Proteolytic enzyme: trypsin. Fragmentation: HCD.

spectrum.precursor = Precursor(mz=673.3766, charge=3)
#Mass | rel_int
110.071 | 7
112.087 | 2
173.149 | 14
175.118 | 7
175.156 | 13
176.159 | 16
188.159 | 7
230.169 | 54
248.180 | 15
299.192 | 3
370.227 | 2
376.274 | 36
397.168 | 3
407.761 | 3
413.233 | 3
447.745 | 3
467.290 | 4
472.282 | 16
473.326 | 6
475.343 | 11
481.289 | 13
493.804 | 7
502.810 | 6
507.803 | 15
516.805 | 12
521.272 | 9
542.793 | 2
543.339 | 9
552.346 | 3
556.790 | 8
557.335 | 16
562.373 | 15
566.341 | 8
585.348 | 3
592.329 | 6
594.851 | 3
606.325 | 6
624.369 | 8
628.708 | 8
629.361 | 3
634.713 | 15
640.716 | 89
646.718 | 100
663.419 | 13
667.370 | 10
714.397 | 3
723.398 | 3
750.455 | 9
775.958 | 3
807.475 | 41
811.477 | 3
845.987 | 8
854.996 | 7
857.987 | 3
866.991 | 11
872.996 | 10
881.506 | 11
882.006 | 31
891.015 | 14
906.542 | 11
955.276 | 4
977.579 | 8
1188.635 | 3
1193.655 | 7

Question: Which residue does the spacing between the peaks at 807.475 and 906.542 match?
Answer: The gap is 99.067, which matches valine (V), residue mass 99.068.

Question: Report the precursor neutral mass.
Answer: Mass (neutral) 2017.108 Da, computed as (m/z − 1.00728) × 3.

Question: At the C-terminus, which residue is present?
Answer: Lysine, i.e. K.

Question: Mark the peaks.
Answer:
m/z 376.274: y1
m/z 475.343: y2
m/z 562.373: y3
m/z 663.419: y4
m/z 750.455: y5
m/z 807.475: y6
m/z 906.542: y7
m/z 977.579: y8
m/z 1193.655: y10
m/z 775.958: y11(2+)
m/z 811.477: y12(2+)
m/z 397.168: b1
m/z 413.233: b3(2+)
m/z 521.272: b5(2+)
m/z 556.790: b6(2+)
m/z 606.325: b7(2+)
m/z 370.227: b2-H3PO4
m/z 407.761: b4-H3PO4(2+)
m/z 447.745: b4-H2O(2+)
m/z 472.282: b5-H3PO4(2+)
m/z 507.803: b6-H3PO4(2+)
m/z 557.335: b7-H3PO4(2+)
m/z 629.361: b9-H3PO4(2+)
m/z 723.398: b11-H3PO4(2+)
m/z 640.716: prec-H3PO4(3+)
m/z 667.370: prec-H2O(3+)
m/z 230.169: tag ion

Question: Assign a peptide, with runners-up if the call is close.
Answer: (+229.16)-S(+79.97)AK(+229.16)SEAVGSTSVK(+229.16)
Certainty: near certain
Close rivals: none close

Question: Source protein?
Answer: Uncharacterized protein (CHLRE_10g450450v5, A0A2K3DB52), residues 210 to 222.

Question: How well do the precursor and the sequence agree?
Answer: With a calculated m/z of 673.3761, the error comes to +0.7 ppm.

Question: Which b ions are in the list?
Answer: b1, b3, b5, b6 and b7.